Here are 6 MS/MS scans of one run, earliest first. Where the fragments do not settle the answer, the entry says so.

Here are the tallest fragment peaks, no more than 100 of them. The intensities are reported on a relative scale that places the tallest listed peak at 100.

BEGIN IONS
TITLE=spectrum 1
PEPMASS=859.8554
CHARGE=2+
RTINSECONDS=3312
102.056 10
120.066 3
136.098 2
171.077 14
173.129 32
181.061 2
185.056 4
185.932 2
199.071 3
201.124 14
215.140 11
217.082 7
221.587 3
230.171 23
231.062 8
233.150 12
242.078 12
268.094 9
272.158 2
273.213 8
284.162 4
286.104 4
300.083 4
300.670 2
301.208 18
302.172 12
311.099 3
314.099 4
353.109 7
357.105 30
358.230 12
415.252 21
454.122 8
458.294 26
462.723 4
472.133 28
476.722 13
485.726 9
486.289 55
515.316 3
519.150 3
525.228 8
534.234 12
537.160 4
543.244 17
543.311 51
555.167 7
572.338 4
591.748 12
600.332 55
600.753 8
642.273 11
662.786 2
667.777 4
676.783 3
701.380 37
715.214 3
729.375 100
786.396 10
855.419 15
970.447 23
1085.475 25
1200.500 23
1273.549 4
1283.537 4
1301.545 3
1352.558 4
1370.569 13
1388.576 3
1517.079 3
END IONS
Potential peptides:
1. [TMT6plex]-AGGAGGEGS[Phospho]DDDTSLT - firm, 99%
What each peak is: 102.06 is y(1)-H2O, 120.07 is y(1), 173.13 is internal SL-CO, 199.07 is internal DT-H2O, 201.12 is internal SL, 215.14 is y(2)-H2O, 217.08 is internal DT, 230.17 is intact tag, 231.06 is internal DD, 233.15 is y(2), 273.21 is a(1), 301.21 is b(1), 302.17 is y(3)-H2O, 358.23 is b(2), 415.25 is b(3), 458.29 is a(4), 486.29 is b(4), 515.32 is a(5), 543.31 is b(5), 572.34 is a(6), 600.33 is b(6), 701.38 is a(7), 729.38 is b(7), 786.40 is b(8), 855.42 is b(9)-H3PO4, 970.45 is b(10)-H3PO4, 1085.48 is b(11)-H3PO4, 1200.50 is b(12)-H3PO4, 1301.55 is b(13)-H3PO4, 1388.58 is b(14)-H3PO4

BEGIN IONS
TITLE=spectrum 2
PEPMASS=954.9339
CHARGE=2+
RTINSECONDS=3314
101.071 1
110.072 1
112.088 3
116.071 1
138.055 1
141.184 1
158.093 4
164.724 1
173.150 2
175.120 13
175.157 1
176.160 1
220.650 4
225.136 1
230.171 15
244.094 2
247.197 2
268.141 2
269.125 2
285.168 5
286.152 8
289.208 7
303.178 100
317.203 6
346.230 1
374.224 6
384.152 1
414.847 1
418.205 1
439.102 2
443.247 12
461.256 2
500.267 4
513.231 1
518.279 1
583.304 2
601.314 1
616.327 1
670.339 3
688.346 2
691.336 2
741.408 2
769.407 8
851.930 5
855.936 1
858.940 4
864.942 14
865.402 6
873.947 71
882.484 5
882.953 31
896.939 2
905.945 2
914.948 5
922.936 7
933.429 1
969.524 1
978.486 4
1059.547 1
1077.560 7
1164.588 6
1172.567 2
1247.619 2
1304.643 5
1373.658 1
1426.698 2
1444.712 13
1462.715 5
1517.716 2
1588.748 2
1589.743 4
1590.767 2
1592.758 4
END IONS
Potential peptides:
1. [TMT6plex]-SGSGM[Oxidation]S[Phospho]VISSSSVDQR - tentative, 60%
2. [TMT6plex]-SGS[Phospho]GM[Oxidation]SVISSSSVDQR - speculative, 35%
The doubt is over which residue is modified.
What each peak is (first sequence): 101.07 is immonium Q, 112.09 is immonium R-NH3, 158.09 is y(1)-NH3, 175.12 is y(1), 230.17 is intact tag, 244.09 is internal DQ, 285.17 is y(2)-H2O, 286.15 is y(2)-NH3, 289.21 is a(1), 303.18 is y(2), 317.20 is b(1), 346.23 is a(2), 374.22 is b(2), 418.21 is y(3), 443.25 is b(3)-H2O, 461.26 is b(3), 500.27 is b(4)-H2O, 518.28 is b(4), 601.31 is b(5)-CH4SO, 691.34 is y(6), 865.40 is y(8), 905.95 is p-H3PO4^2+, 922.94 is p-CH4SO^2+, 978.49 is y(9), 1059.55 is y(10)-H2O, 1077.56 is y(10)

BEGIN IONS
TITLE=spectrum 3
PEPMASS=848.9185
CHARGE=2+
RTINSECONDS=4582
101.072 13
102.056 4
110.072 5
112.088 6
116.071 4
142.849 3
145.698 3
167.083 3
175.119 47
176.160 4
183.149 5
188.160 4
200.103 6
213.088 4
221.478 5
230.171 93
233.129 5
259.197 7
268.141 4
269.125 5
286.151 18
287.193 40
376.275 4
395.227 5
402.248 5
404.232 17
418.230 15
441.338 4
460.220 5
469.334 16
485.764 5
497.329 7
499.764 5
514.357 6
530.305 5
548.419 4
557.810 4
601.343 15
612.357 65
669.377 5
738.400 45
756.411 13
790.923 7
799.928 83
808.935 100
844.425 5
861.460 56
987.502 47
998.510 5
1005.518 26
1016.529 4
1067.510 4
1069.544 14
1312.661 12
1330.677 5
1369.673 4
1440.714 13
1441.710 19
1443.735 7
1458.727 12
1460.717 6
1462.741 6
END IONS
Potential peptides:
1. [TMT6plex]-GPLDGS[Phospho]PYAQVQR - firm, 99%
What each peak is: 101.07 is immonium Q, 112.09 is immonium R-NH3, 175.12 is y(1), 200.10 is internal AQ, 230.17 is intact tag, 259.20 is a(1), 286.15 is y(2)-NH3, 287.19 is b(1), 402.25 is y(3), 460.22 is internal PYAQ, 469.33 is a(3), 497.33 is b(3), 530.31 is y(4), 601.34 is y(5), 612.36 is b(4), 669.38 is b(5), 738.40 is b(6)-H3PO4, 799.93 is p-H3PO4^2+, 844.43 is y(7)-NH3, 861.46 is y(7), 987.50 is y(9)-H3PO4, 998.51 is b(8)-H3PO4, 1069.54 is b(9)-H3PO4, 1312.66 is y(12)-H3PO4

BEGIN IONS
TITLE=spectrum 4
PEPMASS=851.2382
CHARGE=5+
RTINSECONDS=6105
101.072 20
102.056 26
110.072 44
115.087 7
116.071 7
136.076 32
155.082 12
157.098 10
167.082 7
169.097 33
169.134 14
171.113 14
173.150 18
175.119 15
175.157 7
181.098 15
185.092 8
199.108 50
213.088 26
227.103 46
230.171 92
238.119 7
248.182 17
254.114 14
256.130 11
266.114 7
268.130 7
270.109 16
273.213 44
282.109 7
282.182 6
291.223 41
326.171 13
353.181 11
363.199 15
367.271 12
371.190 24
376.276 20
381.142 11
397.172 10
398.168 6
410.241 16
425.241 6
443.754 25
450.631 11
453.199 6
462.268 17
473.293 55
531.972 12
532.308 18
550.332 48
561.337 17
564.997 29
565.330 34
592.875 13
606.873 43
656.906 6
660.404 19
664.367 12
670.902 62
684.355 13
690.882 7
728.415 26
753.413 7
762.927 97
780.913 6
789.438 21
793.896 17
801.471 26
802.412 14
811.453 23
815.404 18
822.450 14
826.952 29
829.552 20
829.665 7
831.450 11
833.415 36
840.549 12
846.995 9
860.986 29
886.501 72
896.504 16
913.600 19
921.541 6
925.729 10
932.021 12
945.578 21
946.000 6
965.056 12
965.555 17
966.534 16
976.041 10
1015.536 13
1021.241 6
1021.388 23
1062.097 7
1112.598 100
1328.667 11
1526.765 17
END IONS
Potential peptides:
1. [TMT6plex]-AK[TMT6plex]EGTPGLQDS[Phospho]PVAASPALQGPDPTSEPEPEVVVTSR - firm, 99%
What each peak is: 101.07 is immonium Q, 102.06 is immonium E, 175.12 is y(1), 230.17 is intact tag, 238.12 is internal GTP-H2O, 256.13 is internal GTP, 270.11 is internal GPD, 273.21 is a(1), 282.18 is internal PAL, 326.17 is internal PEV, 363.20 is y(3), 398.17 is internal QGPD, 410.24 is internal PALQ, 425.24 is internal PEVV, 443.75 is y(8)^2+, 453.20 is internal EPEP, 462.27 is y(4), 473.29 is b(5)^2+, 550.33 is b(7)^2+, 561.34 is y(5), 606.87 is b(8)^2+, 660.40 is y(6), 670.90 is b(9)^2+, 728.42 is b(10)^2+, 762.93 is b(11)-H3PO4^2+, 811.45 is b(12)-H3PO4^2+, 860.99 is b(13)-H3PO4^2+, 886.50 is y(8), 896.50 is b(14)-H3PO4^2+, 932.02 is b(15)-H3PO4^2+, 945.58 is b(5), 1015.54 is y(9), 1112.60 is y(10), 1328.67 is y(12), 1526.77 is y(14)

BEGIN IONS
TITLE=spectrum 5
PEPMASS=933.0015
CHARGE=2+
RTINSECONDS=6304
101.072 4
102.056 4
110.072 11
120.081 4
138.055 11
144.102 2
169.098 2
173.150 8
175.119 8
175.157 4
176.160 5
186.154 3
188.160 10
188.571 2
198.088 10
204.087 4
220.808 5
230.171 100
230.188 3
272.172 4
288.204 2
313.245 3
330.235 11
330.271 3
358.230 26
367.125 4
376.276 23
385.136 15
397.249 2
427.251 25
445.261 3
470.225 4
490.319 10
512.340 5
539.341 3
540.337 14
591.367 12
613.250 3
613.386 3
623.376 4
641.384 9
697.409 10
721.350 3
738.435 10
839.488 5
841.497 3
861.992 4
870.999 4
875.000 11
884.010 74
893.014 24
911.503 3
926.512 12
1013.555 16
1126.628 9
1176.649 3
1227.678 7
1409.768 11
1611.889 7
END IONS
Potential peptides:
1. [TMT6plex]-QS[Phospho]LTLSSTFTNK[TMT6plex] - firm, 98%
What each peak is: 101.07 is immonium Q, 120.08 is immonium F, 230.17 is intact tag, 330.24 is a(1), 358.23 is b(1), 376.28 is y(1), 427.25 is b(2)-H3PO4, 490.32 is y(2), 540.34 is b(3)-H3PO4, 591.37 is y(3), 641.38 is b(4)-H3PO4, 721.35 is b(4)-H2O, 738.44 is y(4), 839.49 is y(5), 841.50 is b(6)-H3PO4, 884.01 is p-H3PO4^2+, 926.51 is y(6), 1013.56 is y(7), 1126.63 is y(8), 1176.65 is b(9)-H3PO4, 1227.68 is y(9)

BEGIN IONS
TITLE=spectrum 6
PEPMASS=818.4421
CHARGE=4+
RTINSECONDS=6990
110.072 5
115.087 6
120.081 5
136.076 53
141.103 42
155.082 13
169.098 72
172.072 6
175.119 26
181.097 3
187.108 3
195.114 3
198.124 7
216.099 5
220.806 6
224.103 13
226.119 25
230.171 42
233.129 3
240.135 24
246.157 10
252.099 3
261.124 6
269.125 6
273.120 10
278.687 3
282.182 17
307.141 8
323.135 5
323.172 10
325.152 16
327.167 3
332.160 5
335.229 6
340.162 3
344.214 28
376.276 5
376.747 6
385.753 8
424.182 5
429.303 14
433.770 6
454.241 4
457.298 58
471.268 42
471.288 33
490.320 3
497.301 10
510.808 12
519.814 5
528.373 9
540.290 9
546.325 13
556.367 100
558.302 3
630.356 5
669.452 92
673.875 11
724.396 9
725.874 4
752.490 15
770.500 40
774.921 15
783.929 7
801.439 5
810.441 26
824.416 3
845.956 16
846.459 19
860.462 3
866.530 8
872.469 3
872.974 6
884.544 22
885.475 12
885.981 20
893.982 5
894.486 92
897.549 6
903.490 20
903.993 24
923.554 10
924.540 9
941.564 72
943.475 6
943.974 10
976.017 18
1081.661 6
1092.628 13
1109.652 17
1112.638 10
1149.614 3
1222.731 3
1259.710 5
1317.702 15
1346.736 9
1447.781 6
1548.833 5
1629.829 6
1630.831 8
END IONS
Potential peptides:
1. [TMT6plex]-NLVLTNGPALYPAATTSFSQK[TMT6plex]S[Phospho]PQAR - good, 95%
2. [TMT6plex]-NLVLTNGPALYPAATTSFS[Phospho]QK[TMT6plex]SPQAR - speculative, 5%
The doubt is over which residue is modified.
What each peak is (first sequence): 120.08 is immonium F, 136.08 is immonium Y, 141.10 is internal PA-CO, 155.08 is internal GP, 169.10 is internal PA, 172.07 is internal NG, 175.12 is y(1), 198.12 is internal PQ-CO, 216.10 is internal TN, 226.12 is internal PQ, 230.17 is intact tag, 233.13 is internal YP-CO, 240.14 is internal PAA, 246.16 is y(2), 261.12 is internal YP, 269.13 is internal NGP, 273.12 is internal TNG, 282.18 is internal PAL, 332.16 is internal YPA, 340.16 is internal NGPA, 344.21 is b(1), 429.30 is a(2), 454.24 is y(4)-NH3, 457.30 is b(2), 471.27 is y(4), 528.37 is a(3), 540.29 is y(5)-H3PO4, 556.37 is b(3), 630.36 is y(9)-H3PO4^2+, 669.45 is b(4), 673.88 is y(10)-H3PO4^2+, 724.40 is y(11)-H3PO4^2+, 752.49 is b(5)-H2O, 770.50 is b(5), 774.92 is y(12)-H3PO4^2+, 810.44 is y(13)-H3PO4^2+, 845.96 is y(14)-H3PO4^2+, 846.46 is y(14)-H3PO4^2+ 13C, 866.53 is b(6)-H2O, 884.54 is b(6), 894.49 is y(15)-H3PO4^2+, 897.55 is y(6)-H3PO4, 923.55 is b(7)-H2O, 924.54 is b(7)-NH3, 941.56 is b(7), 943.48 is y(15)^2+, 943.97 is y(15)^2+ 13C, 976.02 is y(16)-H3PO4^2+, 1081.66 is a(9), 1092.63 is b(9)-NH3, 1109.65 is b(9), 1112.64 is y(8)-H3PO4, 1222.73 is b(10), 1259.71 is y(9)-H3PO4, 1346.74 is y(10)-H3PO4, 1447.78 is y(11)-H3PO4

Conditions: In terms of species, the sample is from Mus musculus. The sample: method: TMT labelled, phosphopeptide enrichment, LC-MS/MS. For digestion, trypsin was used. Frag. method: HCD.